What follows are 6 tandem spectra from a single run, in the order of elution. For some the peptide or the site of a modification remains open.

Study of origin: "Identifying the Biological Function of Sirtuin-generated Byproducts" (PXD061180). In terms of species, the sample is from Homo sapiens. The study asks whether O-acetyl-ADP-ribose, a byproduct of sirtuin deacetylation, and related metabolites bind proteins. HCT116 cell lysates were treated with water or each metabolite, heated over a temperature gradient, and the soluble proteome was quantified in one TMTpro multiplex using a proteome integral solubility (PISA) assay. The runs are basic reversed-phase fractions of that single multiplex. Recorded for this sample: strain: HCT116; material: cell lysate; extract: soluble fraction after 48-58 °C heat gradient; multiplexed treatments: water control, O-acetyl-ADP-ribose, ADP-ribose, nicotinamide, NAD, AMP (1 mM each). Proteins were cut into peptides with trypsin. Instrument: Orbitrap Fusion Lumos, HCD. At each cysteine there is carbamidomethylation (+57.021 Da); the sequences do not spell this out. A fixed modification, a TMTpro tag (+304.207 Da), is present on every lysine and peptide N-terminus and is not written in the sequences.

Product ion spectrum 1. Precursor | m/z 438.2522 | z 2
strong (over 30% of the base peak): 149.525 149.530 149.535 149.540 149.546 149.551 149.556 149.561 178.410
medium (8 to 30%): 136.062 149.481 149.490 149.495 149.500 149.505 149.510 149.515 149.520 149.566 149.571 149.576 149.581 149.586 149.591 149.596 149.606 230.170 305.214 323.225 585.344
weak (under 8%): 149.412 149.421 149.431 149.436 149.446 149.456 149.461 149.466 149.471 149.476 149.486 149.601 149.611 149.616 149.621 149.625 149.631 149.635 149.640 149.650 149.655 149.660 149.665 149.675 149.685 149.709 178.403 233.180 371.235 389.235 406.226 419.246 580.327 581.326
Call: unknown

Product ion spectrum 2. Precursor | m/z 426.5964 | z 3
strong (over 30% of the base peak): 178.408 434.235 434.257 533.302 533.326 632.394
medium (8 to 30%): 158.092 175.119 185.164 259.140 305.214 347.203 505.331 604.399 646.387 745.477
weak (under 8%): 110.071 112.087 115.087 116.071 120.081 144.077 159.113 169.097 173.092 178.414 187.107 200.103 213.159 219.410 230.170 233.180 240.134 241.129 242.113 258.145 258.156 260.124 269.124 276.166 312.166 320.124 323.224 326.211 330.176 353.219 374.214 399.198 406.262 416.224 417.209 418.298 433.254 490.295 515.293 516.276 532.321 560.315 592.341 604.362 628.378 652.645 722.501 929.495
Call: EVVIVSATR, probability 0.99
Peak identities:
175.119: y1 +R
276.166: y2 +T
347.203: y3 +A
434.235: y4 +S
533.302: y5 +V
646.387: y6 +I
434.257: b1 +E
533.326: b2 +V
632.394: b3 +V
745.477: b4 +I
158.092: y1-NH3
258.156: y2-H2O
259.140: y2-NH3
330.176: y3-NH3
416.224: y4-H2O
417.209: y4-NH3
515.293: y5-H2O
516.276: y5-NH3
628.378: y6-H2O
406.262: a1
505.331: a2
604.399: a3
159.113: int VS-CO
169.097: int VS-H2O
173.092: int AT
185.164: int VI-CO
187.107: int VS
213.159: int VI
240.134: int VSA-H2O
242.113: int SAT-H2O
258.145: int VSA
260.124: int SAT
112.087: immonium R-NH3
305.214: cleaved tag

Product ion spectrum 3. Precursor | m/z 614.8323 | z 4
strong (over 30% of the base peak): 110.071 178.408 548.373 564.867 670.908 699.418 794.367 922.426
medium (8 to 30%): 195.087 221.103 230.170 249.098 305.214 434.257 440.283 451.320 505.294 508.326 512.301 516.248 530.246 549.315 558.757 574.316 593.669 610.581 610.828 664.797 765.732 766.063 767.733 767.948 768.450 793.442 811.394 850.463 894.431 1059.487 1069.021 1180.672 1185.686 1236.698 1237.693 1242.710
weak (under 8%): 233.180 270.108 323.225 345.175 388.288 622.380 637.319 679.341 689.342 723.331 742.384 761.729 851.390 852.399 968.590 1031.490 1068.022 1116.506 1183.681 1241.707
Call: not identified

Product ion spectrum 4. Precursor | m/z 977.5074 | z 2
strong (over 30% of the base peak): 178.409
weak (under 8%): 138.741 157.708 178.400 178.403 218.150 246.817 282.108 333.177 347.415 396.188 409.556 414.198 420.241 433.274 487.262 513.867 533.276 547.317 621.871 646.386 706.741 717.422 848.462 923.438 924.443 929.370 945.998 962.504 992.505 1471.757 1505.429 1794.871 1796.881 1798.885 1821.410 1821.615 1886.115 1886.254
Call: unknown

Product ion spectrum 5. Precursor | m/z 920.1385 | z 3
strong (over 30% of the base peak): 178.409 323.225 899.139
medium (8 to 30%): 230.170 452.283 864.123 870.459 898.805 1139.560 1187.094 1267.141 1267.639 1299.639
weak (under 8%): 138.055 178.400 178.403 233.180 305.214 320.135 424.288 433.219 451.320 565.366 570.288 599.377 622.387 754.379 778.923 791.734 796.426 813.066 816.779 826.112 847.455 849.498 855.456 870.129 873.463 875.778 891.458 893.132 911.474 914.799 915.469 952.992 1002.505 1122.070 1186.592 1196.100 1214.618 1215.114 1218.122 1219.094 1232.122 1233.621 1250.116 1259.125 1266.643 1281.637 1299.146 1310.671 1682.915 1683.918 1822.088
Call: not identified

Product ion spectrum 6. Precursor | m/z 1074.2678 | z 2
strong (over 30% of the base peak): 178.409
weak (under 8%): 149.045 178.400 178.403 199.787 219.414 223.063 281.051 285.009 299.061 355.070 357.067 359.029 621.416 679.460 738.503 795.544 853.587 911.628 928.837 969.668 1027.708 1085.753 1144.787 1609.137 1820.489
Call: not identified